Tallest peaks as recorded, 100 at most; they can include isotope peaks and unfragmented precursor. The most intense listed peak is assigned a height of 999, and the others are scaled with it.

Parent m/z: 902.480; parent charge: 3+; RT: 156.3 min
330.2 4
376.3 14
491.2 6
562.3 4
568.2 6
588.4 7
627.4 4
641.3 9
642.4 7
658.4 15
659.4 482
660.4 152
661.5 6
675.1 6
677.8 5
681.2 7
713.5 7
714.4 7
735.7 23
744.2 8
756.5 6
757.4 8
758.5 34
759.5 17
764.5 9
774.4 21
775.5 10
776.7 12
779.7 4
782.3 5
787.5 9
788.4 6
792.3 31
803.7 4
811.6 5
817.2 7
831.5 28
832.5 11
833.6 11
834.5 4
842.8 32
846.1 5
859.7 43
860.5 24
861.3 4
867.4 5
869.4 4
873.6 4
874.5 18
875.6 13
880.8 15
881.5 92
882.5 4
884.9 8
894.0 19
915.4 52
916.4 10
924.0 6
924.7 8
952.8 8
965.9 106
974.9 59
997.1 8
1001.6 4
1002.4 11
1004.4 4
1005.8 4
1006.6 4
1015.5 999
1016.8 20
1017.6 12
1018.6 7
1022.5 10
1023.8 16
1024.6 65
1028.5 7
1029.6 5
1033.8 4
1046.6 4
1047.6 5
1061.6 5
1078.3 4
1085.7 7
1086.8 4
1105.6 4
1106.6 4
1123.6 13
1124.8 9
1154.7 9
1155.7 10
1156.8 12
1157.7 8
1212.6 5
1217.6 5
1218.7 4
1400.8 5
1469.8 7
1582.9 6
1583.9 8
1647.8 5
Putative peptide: [TMT6plex]-GDWSVGAPGGVQEITYTVPADK[TMT6plex] (high)
Molecular formula: C116[13C]8H191N27[15N]2O38; Calculated monoisotopic mass: 2704.4114 Da; Matched intensity: 34%; Cleavages seen: 8 of 21; Stretches of unproven order: G1-V5, A7-E13, P19-K22
Fragment annotation:
659.4  y4
660.4  y4 isotope
735.7  b13^2+
758.5  y5
759.5  y5 isotope
774.4  b5
775.5  b5 isotope
792.3  b14^2+
831.5  b6
832.5  b6 isotope
842.8  b15^2+
859.7  y6
860.5  y6 isotope
974.9  b17^2+

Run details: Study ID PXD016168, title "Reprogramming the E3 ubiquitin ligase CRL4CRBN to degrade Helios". The sample was obtained from Homo sapiens. Enzyme: trypsin. Spectra from Orbitrap Fusion Lumos, fragmentation method CID. MS2 resolution: low (0.5 m/z tolerance).